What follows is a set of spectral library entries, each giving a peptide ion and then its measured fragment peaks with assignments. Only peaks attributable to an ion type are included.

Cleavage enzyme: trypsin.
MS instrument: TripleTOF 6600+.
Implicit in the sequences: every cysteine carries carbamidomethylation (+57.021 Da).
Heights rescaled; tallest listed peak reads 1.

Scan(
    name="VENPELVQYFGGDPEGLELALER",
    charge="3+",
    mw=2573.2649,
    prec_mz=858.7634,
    peaks={120.081: (0.130, "imm(F)"), 228.134: (0.130, "internal VQ"), 292.126: (0.097, "internal QY"), 377.146: (0.162, "internal FGGD"), 417.247: (0.097, "y3+"), 454.225: (0.097, "internal NPEL"), 526.251: (0.065, "internal PEGLE"), 554.813: (0.065, "y10-H2O++"), 569.252: (0.097, "b5+"), 601.364: (0.077, "y5+"), 682.337: (0.516, "b6+"), 730.406: (0.388, "y6+"), 751.882: (0.130, "y14++"), 781.413: (0.226, "b7+"), 843.488: (0.097, "y7+"), 888.424: (0.097, "y16-H2O++"), 900.517: (0.227, "y8+"), 909.462: (0.162, "b8+"), 1029.563: (0.130, "y9+"), 1072.514: (0.130, "b9+"), 1126.614: (1.000, "y10+"), 1202.551: (0.065, "b10-NH3+"), 1219.581: (0.065, "b10+"), 1355.666: (0.293, "y13+"), 1448.665: (0.032, "b13+")}
)
Confidence: confident, 99%

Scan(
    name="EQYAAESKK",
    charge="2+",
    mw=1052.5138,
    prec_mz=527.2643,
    peaks={102.056: (0.011, "a1+"), 129.101: (0.017, "y1-H2O+"), 136.074: (0.041, "imm(Y)"), 147.113: (0.020, "y1+"), 230.116: (0.011, "a2+"), 240.097: (0.090, "b2-H2O+"), 241.083: (0.028, "b2-NH3+"), 258.107: (0.095, "b2+"), 275.204: (0.011, "y2+"), 345.178: (0.011, "internal ESK"), 362.242: (0.040, "y3+"), 403.163: (0.075, "b3-H2O+"), 421.176: (0.024, "b3+"), 453.737: (0.011, "y8-H2O++"), 454.234: (0.017, "y8-NH3++"), 473.275: (0.011, "y4-H2O+"), 474.201: (0.052, "b4-H2O+"), 491.285: (0.056, "y4+"), 545.236: (0.036, "b5-H2O+"), 562.321: (0.133, "y5+"), 563.245: (0.011, "b5+"), 633.359: (0.180, "y6+"), 778.420: (0.013, "y7-H2O+"), 796.421: (0.306, "y7+"), 924.481: (0.013, "y8+"), 1053.524: (1.000, "parent+")}
)
Confidence: confident, 99%

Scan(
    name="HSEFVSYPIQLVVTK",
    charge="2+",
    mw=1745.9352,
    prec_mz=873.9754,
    peaks={110.070: (0.055, "imm(H)"), 129.103: (0.018, "y1-H2O+"), 136.076: (0.018, "imm(Y)"), 197.105: (0.037, "a2+"), 225.099: (0.105, "b2+"), 248.161: (0.027, "y2+"), 347.232: (0.055, "y3+"), 354.134: (0.064, "b3+"), 501.210: (0.055, "b4+"), 559.385: (0.019, "y5+"), 600.284: (0.092, "b5+"), 687.317: (0.046, "b6+"), 700.852: (0.027, "b12++"), 832.363: (0.055, "b7-H2O+"), 850.378: (0.092, "b7+"), 864.977: (0.073, "parent-H2O++"), 897.575: (0.086, "y8+"), 1060.634: (0.055, "y9+"), 1147.669: (0.211, "y10+"), 1301.654: (0.055, "b11+"), 1393.802: (0.073, "y12+"), 1400.738: (0.037, "b12+"), 1499.798: (0.029, "b13+"), 1746.944: (1.000, "parent+")}
)
Confidence: confident, 99%